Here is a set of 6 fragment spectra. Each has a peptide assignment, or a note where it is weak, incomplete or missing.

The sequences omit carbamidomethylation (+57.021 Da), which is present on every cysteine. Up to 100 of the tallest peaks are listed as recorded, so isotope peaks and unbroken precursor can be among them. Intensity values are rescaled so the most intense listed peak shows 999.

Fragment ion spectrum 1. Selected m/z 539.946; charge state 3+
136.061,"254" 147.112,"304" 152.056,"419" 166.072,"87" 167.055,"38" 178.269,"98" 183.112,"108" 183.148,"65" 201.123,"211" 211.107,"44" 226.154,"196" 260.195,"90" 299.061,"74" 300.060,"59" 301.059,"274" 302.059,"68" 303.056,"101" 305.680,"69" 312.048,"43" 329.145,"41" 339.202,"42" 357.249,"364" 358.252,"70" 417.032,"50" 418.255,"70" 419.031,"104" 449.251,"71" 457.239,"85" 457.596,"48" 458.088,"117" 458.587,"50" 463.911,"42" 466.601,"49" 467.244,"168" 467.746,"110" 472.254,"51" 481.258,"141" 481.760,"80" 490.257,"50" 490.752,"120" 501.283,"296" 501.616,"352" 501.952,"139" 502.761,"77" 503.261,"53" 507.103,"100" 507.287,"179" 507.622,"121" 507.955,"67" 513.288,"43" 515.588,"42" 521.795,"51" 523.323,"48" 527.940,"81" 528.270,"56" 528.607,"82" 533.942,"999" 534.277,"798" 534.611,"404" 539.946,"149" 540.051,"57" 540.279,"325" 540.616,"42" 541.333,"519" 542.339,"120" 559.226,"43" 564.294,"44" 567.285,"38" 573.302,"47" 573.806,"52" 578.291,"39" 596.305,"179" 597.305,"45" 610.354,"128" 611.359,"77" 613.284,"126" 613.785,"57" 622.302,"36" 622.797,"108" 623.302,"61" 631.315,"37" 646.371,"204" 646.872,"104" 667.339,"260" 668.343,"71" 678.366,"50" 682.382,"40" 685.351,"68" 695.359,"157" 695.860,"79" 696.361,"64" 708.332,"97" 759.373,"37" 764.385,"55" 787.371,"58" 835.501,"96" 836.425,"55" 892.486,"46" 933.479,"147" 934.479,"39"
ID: EVKQEAPKS(ph)PSPLK
P(correct): 0.70
Not ruled out: EVKQEAPKSPS(ph)PLK 0.25
The site of the modification is ambiguous.
Fragment matches (first sequence): 147.11 (y1); 260.20 (y2); 357.25 (y3); 708.33 (y6); 836.43 (y7); 933.48 (y8); 467.24 (y8^2+); 502.76 (y9^2+); 567.29 (y10^2+); 695.36 (y12^2+); 463.91 (y12^3+); 685.35 (b6); 523.32 (y5-H2O); 610.35 (y6-H3PO4); 305.68 (y6-H3PO4^2+); 835.50 (y8-H3PO4); 418.26 (y8-H3PO4^2+); 646.37 (y12-H3PO4^2+); 211.11 (b2-H2O); 339.20 (b3-H2O); 596.31 (b5-H2O); 667.34 (b6-H2O); 764.39 (b7-H2O); 892.49 (b8-H2O); 201.12 (a2); 507.29 (precursor-H3PO4^3+); 533.94 (precursor-H2O^3+); 539.95 (precursor^3+); 226.15 (internal-PK); 329.15 (internal-QEA); 457.24 (internal-KQEA); 358.25 (y3 13C); 467.75 (y8^2+ 13C); 503.26 (y9^2+ 13C); 507.62 (precursor-H3PO4^3+ 13C); 507.96 (precursor-H3PO4^3+ 13C2); 534.28 (precursor-H2O^3+ 13C); 534.61 (precursor-H2O^3+ 13C2); 597.31 (b5-H2O 13C); 611.36 (y6-H3PO4 13C); 646.87 (y12-H3PO4^2+ 13C); 668.34 (b6-H2O 13C); 695.86 (y12^2+ 13C); 696.36 (y12^2+ 13C2); 934.48 (y8 13C)

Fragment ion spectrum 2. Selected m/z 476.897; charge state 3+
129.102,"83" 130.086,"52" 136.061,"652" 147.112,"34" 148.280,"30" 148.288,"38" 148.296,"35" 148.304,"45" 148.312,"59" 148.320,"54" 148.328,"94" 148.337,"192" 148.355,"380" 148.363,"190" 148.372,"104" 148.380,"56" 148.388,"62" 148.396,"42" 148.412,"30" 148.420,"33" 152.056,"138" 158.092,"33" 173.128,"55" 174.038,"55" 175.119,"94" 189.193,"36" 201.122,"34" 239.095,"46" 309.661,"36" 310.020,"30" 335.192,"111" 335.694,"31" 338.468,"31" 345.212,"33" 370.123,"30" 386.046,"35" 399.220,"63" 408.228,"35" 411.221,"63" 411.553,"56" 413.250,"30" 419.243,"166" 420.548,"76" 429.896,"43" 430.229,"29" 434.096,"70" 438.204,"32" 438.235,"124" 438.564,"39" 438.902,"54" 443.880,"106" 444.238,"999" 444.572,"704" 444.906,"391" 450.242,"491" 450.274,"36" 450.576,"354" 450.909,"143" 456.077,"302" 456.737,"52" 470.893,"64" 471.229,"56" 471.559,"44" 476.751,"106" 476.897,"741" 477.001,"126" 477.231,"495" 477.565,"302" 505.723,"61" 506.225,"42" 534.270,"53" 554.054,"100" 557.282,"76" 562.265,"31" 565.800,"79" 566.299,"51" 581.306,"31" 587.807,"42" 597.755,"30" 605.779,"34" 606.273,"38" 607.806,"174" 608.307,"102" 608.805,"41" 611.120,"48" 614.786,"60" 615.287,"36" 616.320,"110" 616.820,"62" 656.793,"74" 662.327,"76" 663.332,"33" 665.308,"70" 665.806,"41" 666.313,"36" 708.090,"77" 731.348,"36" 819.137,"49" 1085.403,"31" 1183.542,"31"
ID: VTSRRS(ph)QDLMR
P(correct): 0.75
Not ruled out: VTS(ph)RRSQDLMR 0.20
The site of the modification is ambiguous.
Fragment matches (first sequence): 175.12 (y1); 419.24 (y3); 534.27 (y4); 662.33 (y5); 614.79 (y9^2+); 665.31 (y10^2+); 443.88 (y10^3+); 201.12 (b2); 505.72 (b8^2+); 562.27 (b9^2+); 158.09 (y1-NH3); 731.35 (y6-H3PO4); 565.80 (y9-H3PO4^2+); 605.78 (y9-H2O^2+); 606.27 (y9-NH3^2+); 616.32 (y10-H3PO4^2+); 656.79 (y10-NH3^2+); 335.19 (b6-H3PO4^2+); 399.22 (b7-H3PO4^2+); 456.74 (b8-H3PO4^2+); 173.13 (a2); 444.24 (precursor-H3PO4^3+); 470.89 (precursor-H2O^3+); 476.90 (precursor^3+); 335.69 (b6-H3PO4^2+ 13C); 444.57 (precursor-H3PO4^3+ 13C); 444.91 (precursor-H3PO4^3+ 13C2); 471.23 (precursor-H2O^3+ 13C); 471.56 (precursor-H2O^3+ 13C2); 477.23 (precursor^3+ 13C); 477.57 (precursor^3+ 13C2); 506.23 (b8^2+ 13C); 566.30 (y9-H3PO4^2+ 13C); 615.29 (y9^2+ 13C); 616.82 (y10-H3PO4^2+ 13C); 663.33 (y5 13C); 665.81 (y10^2+ 13C); 666.31 (y10^2+ 13C2)

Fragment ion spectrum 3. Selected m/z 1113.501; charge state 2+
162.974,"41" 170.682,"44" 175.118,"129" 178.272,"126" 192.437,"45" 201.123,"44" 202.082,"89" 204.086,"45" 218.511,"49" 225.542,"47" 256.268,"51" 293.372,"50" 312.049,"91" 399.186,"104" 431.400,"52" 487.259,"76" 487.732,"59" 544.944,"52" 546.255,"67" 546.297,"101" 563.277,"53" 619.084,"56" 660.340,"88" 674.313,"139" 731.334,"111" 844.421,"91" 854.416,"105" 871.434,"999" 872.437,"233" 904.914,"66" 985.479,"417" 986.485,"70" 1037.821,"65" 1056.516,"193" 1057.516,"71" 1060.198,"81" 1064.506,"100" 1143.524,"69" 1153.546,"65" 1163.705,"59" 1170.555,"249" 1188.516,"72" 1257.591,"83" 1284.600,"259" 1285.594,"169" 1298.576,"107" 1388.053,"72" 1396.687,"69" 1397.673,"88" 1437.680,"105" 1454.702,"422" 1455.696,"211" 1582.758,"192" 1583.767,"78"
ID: SLT(ph)DFQGLNNANPNNNGSLR
P(correct): 0.70
Not ruled out: S(ph)LTDFQGLNNANPNNNGSLR 0.25
The site of the modification is ambiguous.
Fragment matches (first sequence): 175.12 (y1); 546.30 (y5); 660.34 (y6); 871.43 (y8); 985.48 (y9); 1056.52 (y10); 1170.56 (y11); 1284.60 (y12); 1397.67 (y13); 1454.70 (y14); 1582.76 (y15); 201.12 (b2); 854.42 (y8-NH3); 1437.68 (y14-NH3); 399.19 (b4-H3PO4); 546.26 (b5-H3PO4); 674.31 (b6-H3PO4); 731.33 (b7-H3PO4); 844.42 (b8-H3PO4); 1257.59 (b12-H3PO4); 1064.51 (precursor-H3PO4^2+); 872.44 (y8 13C); 986.49 (y9 13C); 1057.52 (y10 13C); 1285.59 (y12 13C); 1455.70 (y14 13C); 1583.77 (y15 13C)

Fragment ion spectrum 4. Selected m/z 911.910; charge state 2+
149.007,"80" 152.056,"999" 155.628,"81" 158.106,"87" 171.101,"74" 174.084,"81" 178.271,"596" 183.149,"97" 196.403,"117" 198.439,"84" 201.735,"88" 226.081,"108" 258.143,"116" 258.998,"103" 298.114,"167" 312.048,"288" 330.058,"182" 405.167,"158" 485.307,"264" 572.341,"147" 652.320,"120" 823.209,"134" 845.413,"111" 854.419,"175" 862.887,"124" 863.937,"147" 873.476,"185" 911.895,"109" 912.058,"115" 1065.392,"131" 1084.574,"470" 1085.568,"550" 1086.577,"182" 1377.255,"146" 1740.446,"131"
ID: no confident match

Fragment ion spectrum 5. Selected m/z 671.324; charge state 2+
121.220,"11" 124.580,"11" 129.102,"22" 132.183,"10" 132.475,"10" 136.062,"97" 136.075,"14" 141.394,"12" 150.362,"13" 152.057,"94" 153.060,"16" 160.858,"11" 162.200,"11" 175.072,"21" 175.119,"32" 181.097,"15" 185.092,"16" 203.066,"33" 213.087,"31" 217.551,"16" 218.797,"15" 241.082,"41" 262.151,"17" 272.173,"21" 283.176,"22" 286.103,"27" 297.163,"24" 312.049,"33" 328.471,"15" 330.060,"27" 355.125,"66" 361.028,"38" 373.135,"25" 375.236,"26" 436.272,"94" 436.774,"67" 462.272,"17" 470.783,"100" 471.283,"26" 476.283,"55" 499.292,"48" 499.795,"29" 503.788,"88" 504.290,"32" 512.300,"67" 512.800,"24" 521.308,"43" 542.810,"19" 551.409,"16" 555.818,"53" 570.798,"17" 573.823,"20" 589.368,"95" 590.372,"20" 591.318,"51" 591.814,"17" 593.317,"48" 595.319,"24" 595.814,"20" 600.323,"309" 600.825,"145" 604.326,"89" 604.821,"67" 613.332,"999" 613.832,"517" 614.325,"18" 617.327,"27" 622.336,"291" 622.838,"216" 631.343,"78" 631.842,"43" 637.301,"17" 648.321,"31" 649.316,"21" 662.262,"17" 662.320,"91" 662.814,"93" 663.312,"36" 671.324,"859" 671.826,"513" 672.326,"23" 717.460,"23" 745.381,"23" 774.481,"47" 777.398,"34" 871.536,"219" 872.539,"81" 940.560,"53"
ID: DSTS(ph)PGKLTLSR
P(correct): 0.99
Mods: phosphorylation on S4
Fragment matches: 175.12 (y1); 262.15 (y2); 375.24 (y3); 476.28 (y4); 589.37 (y5); 717.46 (y6); 774.48 (y7); 871.54 (y8); 436.27 (y8^2+); 203.07 (b2); 940.56 (y9-H3PO4); 470.78 (y9-H3PO4^2+); 521.31 (y10-H3PO4^2+); 286.10 (b3-H2O); 373.14 (b4-H3PO4); 175.07 (a2); 622.34 (precursor-H3PO4^2+); 662.32 (precursor-H2O^2+); 662.81 (precursor-NH3^2+); 671.32 (precursor^2+); 283.18 (internal-PGK); 436.77 (y8^2+ 13C); 471.28 (y9-H3PO4^2+ 13C); 590.37 (y5 13C); 622.84 (precursor-H3PO4^2+ 13C); 663.31 (precursor-NH3^2+ 13C); 671.83 (precursor^2+ 13C); 672.33 (precursor^2+ 13C2); 872.54 (y8 13C)

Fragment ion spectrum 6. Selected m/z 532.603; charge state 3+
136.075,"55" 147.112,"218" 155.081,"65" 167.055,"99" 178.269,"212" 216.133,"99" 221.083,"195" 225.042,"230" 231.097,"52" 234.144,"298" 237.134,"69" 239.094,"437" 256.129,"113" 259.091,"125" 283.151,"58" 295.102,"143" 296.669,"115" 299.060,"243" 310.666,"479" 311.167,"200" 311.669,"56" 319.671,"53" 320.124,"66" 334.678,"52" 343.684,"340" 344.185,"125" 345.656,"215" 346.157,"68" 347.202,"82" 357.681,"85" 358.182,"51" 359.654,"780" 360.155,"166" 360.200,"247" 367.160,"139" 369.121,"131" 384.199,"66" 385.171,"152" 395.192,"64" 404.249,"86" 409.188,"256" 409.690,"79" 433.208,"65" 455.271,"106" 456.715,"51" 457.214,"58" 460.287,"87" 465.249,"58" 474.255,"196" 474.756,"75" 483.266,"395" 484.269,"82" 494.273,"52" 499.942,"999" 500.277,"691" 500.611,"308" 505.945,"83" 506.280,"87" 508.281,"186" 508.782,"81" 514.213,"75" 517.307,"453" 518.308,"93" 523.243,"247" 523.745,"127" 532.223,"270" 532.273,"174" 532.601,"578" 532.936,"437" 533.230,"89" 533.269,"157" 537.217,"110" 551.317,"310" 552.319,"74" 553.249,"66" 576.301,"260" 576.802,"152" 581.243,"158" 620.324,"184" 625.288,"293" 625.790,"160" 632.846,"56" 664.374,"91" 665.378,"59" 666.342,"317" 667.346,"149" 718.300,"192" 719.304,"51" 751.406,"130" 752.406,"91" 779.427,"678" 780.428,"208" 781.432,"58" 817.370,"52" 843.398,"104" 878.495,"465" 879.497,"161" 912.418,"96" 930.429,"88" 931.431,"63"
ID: RGS(ph)TVHVIDFGLSK
P(correct): 0.98
Mods: phosphorylation on S3
Fragment matches: 147.11 (y1); 234.14 (y2); 404.25 (y4); 551.32 (y5); 666.34 (y6); 779.43 (y7); 878.50 (y8); 508.28 (y9^2+); 581.24 (b5); 718.30 (b6); 359.65 (b6^2+); 817.37 (b7); 409.19 (b7^2+); 523.24 (b9^2+); 625.29 (b11^2+); 216.13 (y2-H2O); 283.15 (b3-H3PO4); 384.20 (b4-H3PO4); 483.27 (b5-H3PO4); 620.32 (b6-H3PO4); 310.67 (b6-H3PO4^2+); 360.20 (b7-H3PO4^2+); 457.21 (b8-NH3^2+); 474.26 (b9-H3PO4^2+); 576.30 (b11-H3PO4^2+); 632.85 (b12-H3PO4^2+); 553.25 (a5); 499.94 (precursor-H3PO4^3+); 532.60 (precursor^3+); 237.13 (internal-VH); 320.12 (internal-DFG); 433.21 (internal-IDFG); 465.25 (internal-HVID); 311.17 (b6-H3PO4^2+ 13C); 311.67 (b6-H3PO4^2+ 13C2); 360.16 (b6^2+ 13C); 409.69 (b7^2+ 13C); 474.76 (b9-H3PO4^2+ 13C); 484.27 (b5-H3PO4 13C); 500.28 (precursor-H3PO4^3+ 13C); 500.61 (precursor-H3PO4^3+ 13C2); 508.78 (y9^2+ 13C); 523.75 (b9^2+ 13C); 532.94 (precursor^3+ 13C); 533.27 (precursor^3+ 13C2); 552.32 (y5 13C); 576.80 (b11-H3PO4^2+ 13C); 625.79 (b11^2+ 13C); 667.35 (y6 13C); 719.30 (b6 13C); 780.43 (y7 13C); 781.43 (y7 13C2); 879.50 (y8 13C)

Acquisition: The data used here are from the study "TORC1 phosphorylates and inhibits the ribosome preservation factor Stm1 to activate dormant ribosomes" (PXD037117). Species in the dataset: Saccharomyces cerevisiae and Homo sapiens. The data come from Orbitrap Fusion Lumos.